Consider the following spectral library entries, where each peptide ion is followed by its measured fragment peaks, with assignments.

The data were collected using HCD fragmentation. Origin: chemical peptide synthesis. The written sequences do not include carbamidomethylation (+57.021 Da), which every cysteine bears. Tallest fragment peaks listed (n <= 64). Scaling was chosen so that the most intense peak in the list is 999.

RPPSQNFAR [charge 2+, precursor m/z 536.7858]
110.07 , 26
112.09 , 145 imm. R-NH3
114.07 , 19
115.09 , 49
116.07 , 32
120.08 , 180 imm. F
126.05 , 25
140.08 , 48
152.08 , 56
157.11 , 360 y1-H2O
158.09 , 89 y1-NH3
167.12 , 30 internal PP-CO
175.12 , 412 y1
180.08 , 61
195.11 , 30 internal PP
209.14 , 33
229.13 , 60 y2-NH3
237.13 , 52 b2-NH3
246.16 , 24 y2
254.16 , 38 b2
332.17 , 39 b6-NH3^2
340.68 , 42 b6^2
376.20 , 22 y3-NH3
391.70 , 43
393.22 , 27 y3
400.22 , 32
410.21 , 124 y7^2
414.21 , 29 b7^2
421.22 , 19 b4-NH3
449.73 , 21 b8^2
458.74 , 403 y8^2
490.24 , 39 y4-NH3
498.26 , 40
507.26 , 163 y4
519.27 , 43
519.77 , 44
521.78 , 24
527.78 , 302 precursor-H2O^2
528.27 , 999 precursor-NH3^2
566.30 , 86 b5
583.33 , 35
584.32 , 29
635.32 , 40 y5
652.35 , 28 a6
663.32 , 87 b6-NH3
680.35 , 222 b6
722.36 , 81 y6
742.35 , 21
759.38 , 20
760.36 , 19
782.40 , 40
799.42 , 105 a7
810.39 , 64 b7-NH3
811.40 , 23
819.41 , 335 y7
827.42 , 138 b7
828.41 , 63
853.44 , 65
870.46 , 181 a8
881.43 , 50 b8-NH3
898.45 , 159 b8
900.44 , 28
916.46 , 699 y8
1013.52 , 95
How sure: near certain

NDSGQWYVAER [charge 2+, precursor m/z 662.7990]
101.07 , 147 imm. Q
110.07 , 362
120.08 , 130
129.07 , 302
136.08 , 274 imm. Y
157.06 , 67
158.09 , 84 y1-NH3
159.09 , 69 imm. W
175.12 , 655 y1
184.07 , 232
185.06 , 173
186.09 , 91 internal GQ
187.11 , 999
201.09 , 303 internal AE
202.08 , 309 a2
205.10 , 109
212.07 , 75 b2-H2O
213.05 , 230 b2-NH3
227.10 , 70
230.08 , 660 b2
231.11 , 162
242.08 , 73
245.13 , 80
247.11 , 161
253.09 , 101
258.11 , 498
265.12 , 84
272.12 , 123
273.12 , 104
276.13 , 252
282.07 , 100
299.10 , 129 b3-H2O
300.08 , 72 b3-NH3
301.15 , 92
302.15 , 72
304.16 , 138 y2
317.11 , 166 b3
322.15 , 81 internal WY-CO
329.15 , 656
334.18 , 199 internal YVA
339.09 , 79
342.14 , 113
347.17 , 75
350.15 , 83 internal WY
356.12 , 107 b4-H2O
358.17 , 156 y3-NH3
360.16 , 340
375.20 , 516 y3
387.17 , 160
405.18 , 72
431.19 , 436
448.22 , 203
449.22 , 68 internal WYV
474.27 , 522 y4
476.21 , 96
637.33 , 840 y5
823.41 , 987 y6
934.44 , 116 y7-NH3
951.47 , 202 y7
991.46 , 76 y8-NH3
1008.49 , 551 y8
1095.52 , 553 y9
1106.57 , 91
1220.53 , 174
How sure: near certain

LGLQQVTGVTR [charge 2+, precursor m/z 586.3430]
101.07 , 116 imm. Q
110.07 , 104
120.08 , 201
129.10 , 192
130.09 , 81
136.08 , 231
143.12 , 246 a2
147.11 , 168
169.13 , 123
171.11 , 271 b2
173.13 , 96 internal VT-CO
175.12 , 259 y1
185.13 , 129
189.09 , 183
197.13 , 118
199.07 , 86
201.12 , 148 internal VT
203.12 , 260
217.08 , 192
240.10 , 86
240.13 , 121 internal VTG-H2O
242.15 , 224 internal LQ
244.17 , 140
245.08 , 186
258.14 , 108 internal VTG
276.17 , 142 y2
284.20 , 107 b3
299.17 , 112 internal GLQ
301.22 , 105
351.67 , 97
364.70 , 302
400.20 , 95
412.25 , 106 b4
427.18 , 126
427.23 , 98
432.26 , 280 y4
435.74 , 407 y8-H2O^2
436.24 , 141 y8-NH3^2
502.30 , 88
533.30 , 850 y5
540.32 , 84 b5
549.26 , 91
577.34 , 91 precursor-H2O^2
580.35 , 91
592.32 , 226
632.37 , 591 y6
672.37 , 81
728.40 , 943
743.40 , 82 y7-NH3
755.38 , 231
760.43 , 999 y7
799.36 , 124
800.38 , 170
802.40 , 100
812.41 , 119
829.44 , 290
857.48 , 81
871.46 , 245 y8-NH3
888.49 , 425 y8
899.43 , 465
900.42 , 81
1007.49 , 97
1058.59 , 185 y10
1074.45 , 87
How sure: near certain

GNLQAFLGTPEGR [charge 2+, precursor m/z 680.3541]
120.08 , 28 imm. F
127.05 , 29
131.12 , 28
155.05 , 45 b2-NH3
169.13 , 23
172.07 , 371 b2
175.12 , 44 y1
200.10 , 33 internal QA
228.13 , 23 internal NL
232.14 , 153 y2
240.13 , 124
242.15 , 167 internal LQ
243.11 , 39
257.16 , 77 a3
268.13 , 46 b3-NH3
285.16 , 295 b3
302.18 , 63
313.19 , 50 internal LQA
328.20 , 34
339.17 , 25
347.17 , 37 internal QAF
354.14 , 41
356.19 , 82 y7-H2O^2
378.18 , 24
395.20 , 25 b4-H2O
396.19 , 74 b4-NH3
413.21 , 37 b4
415.24 , 25
422.20 , 95
439.23 , 32
441.21 , 85 y4-NH3
443.23 , 29
449.21 , 24
450.20 , 51
458.24 , 466 y4
466.24 , 27 b5-H2O
467.22 , 151 b5-NH3
484.25 , 73 b5
486.23 , 25
503.26 , 29
515.26 , 31
529.27 , 88 y10-H2O^2
552.32 , 24
559.28 , 167 y5
569.27 , 42
586.30 , 29
597.26 , 33
598.29 , 85 y6-H2O
614.29 , 127 b6-NH3
616.30 , 999 y6
631.32 , 36 b6
699.38 , 23
711.38 , 42 y7-H2O
727.38 , 76 b7-NH3
729.39 , 626 y7
858.45 , 42 y8-H2O
876.46 , 836 y8
929.49 , 54 y9-H2O
947.49 , 843 y9
1057.55 , 26 y10-H2O
1058.53 , 72 y10-NH3
1075.55 , 258 y10
1162.52 , 24
1188.64 , 28 y11
How sure: near certain

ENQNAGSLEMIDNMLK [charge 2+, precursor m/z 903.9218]
101.07 , 210 imm. Q
110.07 , 468
129.10 , 180 y1-H2O
130.09 , 156 y1-NH3
147.11 , 237 y1
175.12 , 149
181.06 , 144
198.09 , 162
201.37 , 148
209.06 , 159
212.67 , 150
226.08 , 999 b2-H2O
230.08 , 290 internal DN
240.14 , 145
243.11 , 664 internal NQ
243.13 , 165 internal LE
244.09 , 258 b2
246.09 , 175 internal NM
260.20 , 210 y2
297.12 , 147
311.17 , 160
337.12 , 242
343.16 , 192 internal IDN
354.14 , 199 b3-H2O
361.12 , 304 internal DNM
363.79 , 147
367.17 , 200
372.15 , 171 b3
389.11 , 168
391.24 , 209 y3
395.17 , 237
406.13 , 239
423.16 , 332
424.15 , 153
434.13 , 249
451.16 , 292
468.19 , 171 b4-H2O
469.17 , 151 b4-NH3
474.20 , 222 internal MIDN
482.20 , 158
488.26 , 152 y4-NH3
505.28 , 514 y4
539.22 , 481 b5-H2O
540.20 , 174 b5-NH3
552.20 , 150
587.80 , 152
620.31 , 513 y5
733.39 , 373 y6
785.54 , 147
803.18 , 158
864.44 , 334 y7
901.85 , 146
934.25 , 165
993.47 , 295 y8
1106.57 , 160 y9
1124.40 , 151
1250.61 , 405 y11
1299.61 , 340
1341.91 , 158
1407.68 , 153
1517.29 , 149
1530.24 , 145
1676.21 , 148
1721.84 , 172
How sure: near certain